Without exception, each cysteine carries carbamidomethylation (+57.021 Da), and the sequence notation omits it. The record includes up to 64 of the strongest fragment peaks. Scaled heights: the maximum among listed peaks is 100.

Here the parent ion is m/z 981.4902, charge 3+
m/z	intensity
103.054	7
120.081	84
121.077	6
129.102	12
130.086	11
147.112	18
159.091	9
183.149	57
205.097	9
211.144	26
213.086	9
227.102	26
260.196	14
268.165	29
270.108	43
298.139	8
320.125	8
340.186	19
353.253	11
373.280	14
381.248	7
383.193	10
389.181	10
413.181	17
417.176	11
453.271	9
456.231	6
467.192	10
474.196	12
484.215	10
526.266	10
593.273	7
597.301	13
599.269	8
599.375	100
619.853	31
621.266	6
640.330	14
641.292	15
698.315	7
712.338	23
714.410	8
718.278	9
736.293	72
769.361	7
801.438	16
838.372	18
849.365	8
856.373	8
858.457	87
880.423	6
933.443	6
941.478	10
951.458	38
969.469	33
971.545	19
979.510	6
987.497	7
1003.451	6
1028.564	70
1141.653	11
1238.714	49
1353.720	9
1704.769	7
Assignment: APEWLDGSLPGDFGFDPLGLGSDPELLK - 99%
Mods: none | Chemical formula: C136H200N30O43 | Calculated monoisotopic mass: 2941.4386 Da | Share of listed intensity explained: 86% | Cleavages seen: 19 of 27 | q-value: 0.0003 | Precursor neutral mass: 2941.449 Da | Stretches of unproven order: A1-E3, P10-F15, P24-E25
Assignments:
| m/z | ion |
|---|---|
| 120.081 | Imm-F |
| 129.102 | y1-H2O |
| 130.086 | y1-NH3 |
| 147.112 | y1 |
| 159.091 | Imm-W |
| 183.149 | internal-LP-CO |
| 205.097 | internal-FG |
| 211.144 | internal-LP |
| 213.086 | internal-DP |
| 227.102 | internal-PE |
| 260.196 | y2 |
| 268.165 | internal-LPG |
| 270.108 | internal-PGD |
| 298.139 | b3 |
| 320.125 | internal-GDF |
| 340.186 | internal-PEL |
| 373.280 | y3 |
| 381.248 | internal-PLGL |
| 383.193 | internal-LPGD |
| 413.181 | internal-PEW |
| 417.176 | internal-PGDF |
| 453.271 | internal-PELL |
| 467.192 | internal-DFGF |
| 474.196 | internal-PGDFG |
| 484.215 | b4 |
| 526.266 | internal-PEWL |
| 597.301 | b5 |
| 599.375 | y5 |
| 619.853 | y12++ |
| 621.266 | internal-PGDFGF |
| 641.292 | internal-PEWLD |
| 698.315 | internal-PEWLDG |
| 712.338 | b6 |
| 714.410 | y6 |
| 769.361 | b7 |
| 801.438 | y7 |
| 838.372 | b8-H2O |
| 856.373 | b8 |
| 858.457 | y8 |
| 941.478 | a9 |
| 951.458 | b9-H2O |
| 969.469 | b9 |
| 971.545 | y9 |
| 987.497 | y19++ |
| 1028.564 | y10 |
| 1141.653 | y11 |
| 1238.714 | y12 |
| 1353.720 | y13 |
| 1704.769 | b16 |

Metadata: Sampled organism(s): Physcomitrium patens. The sample: material: protonema; treatment: high light; time: 1 h; mixed genotypes: wild type background (plastid roGFP2 sensor line) and gr1 knockout. Digestion: trypsin. Instrument: Q Exactive (fragmentation by HCD).